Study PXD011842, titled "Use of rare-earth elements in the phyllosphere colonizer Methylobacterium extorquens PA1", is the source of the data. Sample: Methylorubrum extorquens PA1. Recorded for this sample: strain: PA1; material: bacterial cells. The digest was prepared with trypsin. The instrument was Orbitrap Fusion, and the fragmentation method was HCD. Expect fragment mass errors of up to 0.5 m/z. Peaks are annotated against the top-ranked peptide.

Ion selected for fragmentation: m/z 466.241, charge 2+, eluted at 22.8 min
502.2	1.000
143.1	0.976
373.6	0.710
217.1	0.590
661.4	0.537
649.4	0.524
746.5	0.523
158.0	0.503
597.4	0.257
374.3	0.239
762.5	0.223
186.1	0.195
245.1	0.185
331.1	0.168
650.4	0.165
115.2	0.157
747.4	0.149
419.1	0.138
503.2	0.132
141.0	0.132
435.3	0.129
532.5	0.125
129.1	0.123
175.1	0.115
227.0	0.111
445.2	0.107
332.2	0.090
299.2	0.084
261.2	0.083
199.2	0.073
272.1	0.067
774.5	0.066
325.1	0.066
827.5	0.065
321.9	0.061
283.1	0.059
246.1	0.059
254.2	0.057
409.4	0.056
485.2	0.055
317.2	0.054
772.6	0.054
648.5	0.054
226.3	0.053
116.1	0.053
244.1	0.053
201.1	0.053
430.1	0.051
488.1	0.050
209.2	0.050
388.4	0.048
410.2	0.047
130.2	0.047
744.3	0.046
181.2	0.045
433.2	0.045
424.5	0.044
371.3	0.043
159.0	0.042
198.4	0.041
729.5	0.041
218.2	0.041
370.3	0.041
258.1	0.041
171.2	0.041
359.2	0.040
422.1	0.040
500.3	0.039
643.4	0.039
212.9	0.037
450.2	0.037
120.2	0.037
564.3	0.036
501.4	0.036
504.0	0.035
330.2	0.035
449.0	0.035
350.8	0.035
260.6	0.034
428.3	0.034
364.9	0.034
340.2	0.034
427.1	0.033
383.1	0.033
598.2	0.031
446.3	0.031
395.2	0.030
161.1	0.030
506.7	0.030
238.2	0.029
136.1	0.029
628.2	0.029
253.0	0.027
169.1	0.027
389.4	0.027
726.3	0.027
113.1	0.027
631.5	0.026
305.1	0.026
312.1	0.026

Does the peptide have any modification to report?
No, there is none to report.

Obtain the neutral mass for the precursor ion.
930.467 Da, calculated as (m/z − 1.00728) × 2.

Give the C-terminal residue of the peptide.
The residue is arginine (R).

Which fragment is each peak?
175.1 = y1 +R, 317.2 = y3 +AA, 445.2 = y5 +GA, 502.2 = y6 +G, 649.4 = y7 +F, 746.5 = y8 +P, 373.6 = y8++, 186.1 = b2 +NA, 283.1 = b3 +P, 430.1 = b4 +F, 299.2 = y3-H2O, 485.2 = y6-NH3, 169.1 = b2-NH3, 158.0 = a2, 120.2 = imm. F, 446.3 = y5 M+1, 503.2 = y6 M+1, 650.4 = y7 M+1, 747.4 = y8 M+1

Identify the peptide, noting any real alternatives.
NAPFGGAAAR (prob. 99%)

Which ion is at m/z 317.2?
That's y3 at m/z 317.2, in other words the last 3 residues (AAR), charge 1+.

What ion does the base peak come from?
Ion y6 is the peak at m/z 502.2: the last 6 residues (GGAAAR), charge 1+.